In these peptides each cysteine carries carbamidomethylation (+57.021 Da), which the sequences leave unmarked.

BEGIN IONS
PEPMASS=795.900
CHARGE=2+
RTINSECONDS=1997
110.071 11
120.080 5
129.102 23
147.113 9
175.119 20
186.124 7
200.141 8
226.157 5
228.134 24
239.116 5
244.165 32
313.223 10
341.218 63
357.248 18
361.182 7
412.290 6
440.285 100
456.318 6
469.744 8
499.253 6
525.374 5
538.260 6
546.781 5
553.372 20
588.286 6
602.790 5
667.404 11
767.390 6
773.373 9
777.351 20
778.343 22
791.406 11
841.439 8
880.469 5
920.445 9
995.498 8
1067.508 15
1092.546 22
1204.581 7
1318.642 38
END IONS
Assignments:
imm. F	120.080
y1	175.119
b5	499.253
y9-NH3++	538.260
y9++	546.781
y10-NH3++	602.790
y6	767.390
y7	880.469
y8	995.498
y9	1092.546
y10-NH3	1204.581
y11	1318.642
Match: SGKPEPDIFLTCAR
ID confidence: 90%
Bonds covered: 6 of 13; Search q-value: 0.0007; From protein: Pseudouridine 5'-phosphatase (PUDP, A0AAA9TKF0); Measured neutral mass: 1589.785 Da

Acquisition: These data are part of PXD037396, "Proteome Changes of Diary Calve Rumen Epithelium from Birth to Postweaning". The sample was prepared from Bos taurus. Sample conditions: strain: Holstein; material: rumen epithelium. Protein cleavage by trypsin. Spectra were acquired by HCD fragmentation; the instrument was Q Exactive HF.